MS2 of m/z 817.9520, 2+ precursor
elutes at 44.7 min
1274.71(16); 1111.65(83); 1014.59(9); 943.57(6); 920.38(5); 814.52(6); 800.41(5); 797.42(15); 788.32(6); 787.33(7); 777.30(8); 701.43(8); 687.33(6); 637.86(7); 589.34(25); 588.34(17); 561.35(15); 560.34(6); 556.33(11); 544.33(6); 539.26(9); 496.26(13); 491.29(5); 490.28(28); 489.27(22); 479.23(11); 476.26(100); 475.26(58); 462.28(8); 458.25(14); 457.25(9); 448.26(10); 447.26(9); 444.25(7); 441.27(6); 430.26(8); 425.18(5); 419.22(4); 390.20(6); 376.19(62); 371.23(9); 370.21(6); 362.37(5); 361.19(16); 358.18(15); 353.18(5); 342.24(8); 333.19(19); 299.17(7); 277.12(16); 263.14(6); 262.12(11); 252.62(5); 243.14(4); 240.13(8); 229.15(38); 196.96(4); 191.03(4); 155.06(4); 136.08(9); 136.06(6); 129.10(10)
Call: FGGVYPAEIIAQTLR 99%
Modified residues: none | Chemical formula: C76H119N19O21 | Theoretical neutral mass: 1633.8828 Da | Precursor error: +4.1 ppm | Explained intensity: 25% | Cleavages seen: 8 of 14 | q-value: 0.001
Matched peaks: 588.34 y5 | 701.43 y6 | 814.52 y7 | 943.57 y8 | 1014.59 y9 | 1111.65 y10 | 556.33 y10^2 | 1274.71 y11 | 637.86 y11^2 | 262.12 b3 | 361.19 b4 | 333.19 a4 | 136.08 immonium Y

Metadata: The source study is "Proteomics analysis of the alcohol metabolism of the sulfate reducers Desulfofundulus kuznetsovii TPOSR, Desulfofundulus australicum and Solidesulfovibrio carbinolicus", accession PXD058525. The sample: organism: Desulfofundulus kuznetsovii; strain: TPOSR; material: cells; genotype: wild type; treatment: electron donor: butanol; dose: 5 mM; medium: sulfate basal medium with cobalt and vitamin B12; time: mid-exponential phase; setting: 55 °C. Peptides were produced with trypsin as the protease. Fragmentation was carried out by HCD, with Orbitrap Exploris 480 as the instrument.